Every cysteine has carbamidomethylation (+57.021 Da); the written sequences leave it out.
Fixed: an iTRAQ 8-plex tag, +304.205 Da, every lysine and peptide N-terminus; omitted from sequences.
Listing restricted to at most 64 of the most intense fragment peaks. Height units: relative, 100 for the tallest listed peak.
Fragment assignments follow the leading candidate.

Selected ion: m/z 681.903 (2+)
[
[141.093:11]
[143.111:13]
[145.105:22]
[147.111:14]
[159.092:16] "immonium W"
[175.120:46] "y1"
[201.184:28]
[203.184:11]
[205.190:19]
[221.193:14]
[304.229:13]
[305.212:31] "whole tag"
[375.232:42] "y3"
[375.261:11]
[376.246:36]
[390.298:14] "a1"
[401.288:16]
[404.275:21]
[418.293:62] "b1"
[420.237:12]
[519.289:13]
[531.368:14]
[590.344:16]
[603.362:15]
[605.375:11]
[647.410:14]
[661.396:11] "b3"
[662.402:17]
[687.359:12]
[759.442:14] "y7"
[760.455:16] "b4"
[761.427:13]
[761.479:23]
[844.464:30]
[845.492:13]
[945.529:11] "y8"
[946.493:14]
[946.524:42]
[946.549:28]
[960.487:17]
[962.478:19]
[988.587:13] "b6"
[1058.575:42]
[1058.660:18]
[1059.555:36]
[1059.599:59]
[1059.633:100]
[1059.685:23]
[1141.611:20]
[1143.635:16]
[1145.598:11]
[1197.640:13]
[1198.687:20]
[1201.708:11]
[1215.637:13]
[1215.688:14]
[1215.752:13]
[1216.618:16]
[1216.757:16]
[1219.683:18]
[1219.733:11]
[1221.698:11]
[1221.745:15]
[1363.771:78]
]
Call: LWGVIDVTR
P(correct): 0.99
Modified residues: only the fixed ones
Bond coverage: 6 of 8
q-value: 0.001
Measured neutral mass: 1361.791 Da

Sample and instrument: The sample is from Felis catus. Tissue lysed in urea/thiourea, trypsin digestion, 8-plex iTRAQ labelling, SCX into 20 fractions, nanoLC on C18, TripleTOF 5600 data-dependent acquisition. Sample conditions: time: 7 days post-infection. The proteins had been digested by trypsin. The experiment used TripleTOF 5600 as its mass spectrometer.